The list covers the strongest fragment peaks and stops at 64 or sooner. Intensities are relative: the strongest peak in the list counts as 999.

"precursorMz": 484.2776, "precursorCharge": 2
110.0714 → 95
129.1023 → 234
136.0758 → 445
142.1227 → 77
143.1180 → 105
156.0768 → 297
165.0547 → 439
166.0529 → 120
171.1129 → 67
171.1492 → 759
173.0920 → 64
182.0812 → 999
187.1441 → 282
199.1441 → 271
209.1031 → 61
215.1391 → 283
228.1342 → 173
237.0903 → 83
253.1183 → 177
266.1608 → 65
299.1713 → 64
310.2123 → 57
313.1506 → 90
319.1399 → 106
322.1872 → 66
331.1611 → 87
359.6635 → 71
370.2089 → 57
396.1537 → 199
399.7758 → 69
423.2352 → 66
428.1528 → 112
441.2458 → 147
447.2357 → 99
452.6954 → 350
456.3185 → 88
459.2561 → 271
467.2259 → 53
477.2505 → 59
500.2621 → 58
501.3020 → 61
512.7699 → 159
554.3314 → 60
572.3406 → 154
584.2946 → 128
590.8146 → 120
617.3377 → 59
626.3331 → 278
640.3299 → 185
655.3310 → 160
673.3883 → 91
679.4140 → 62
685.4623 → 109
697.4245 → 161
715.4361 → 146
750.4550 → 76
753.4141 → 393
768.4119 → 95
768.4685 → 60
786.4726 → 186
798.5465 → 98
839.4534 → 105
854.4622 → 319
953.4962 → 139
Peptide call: ITIKGTTAY
Confidence in the match: 99%
Not ruled out: none in contention
Chemical formula: C44H74N10O14; Monoisotopic mass: 966.5386 Da; Precursor error: +2.1 ppm; Protein: ATP-binding cassette sub-family C member 2 (ABCC2, Q92887); Species: Homo sapiens
Assignments: 182.08 is y1, 136.08 is imm Y, 753.41 is y7, 854.46 is y8, 215.14 is b2, 187.14 is a2, 786.47 is b8, 640.33 is y6, 253.12 is y2, 697.42 is b7-18, 715.44 is b7, 456.32 is b4, 331.16 is int GTTA, 768.47 is b8-18, 310.21 is b3-18

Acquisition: The sample was sourced from Homo sapiens. Recorded for this sample: extract: HLA-I bound peptides (immunoprecipitation). These peptides were analyzed without prior protease digestion. MS2 spectra: HCD, acquired on Orbitrap Fusion Lumos.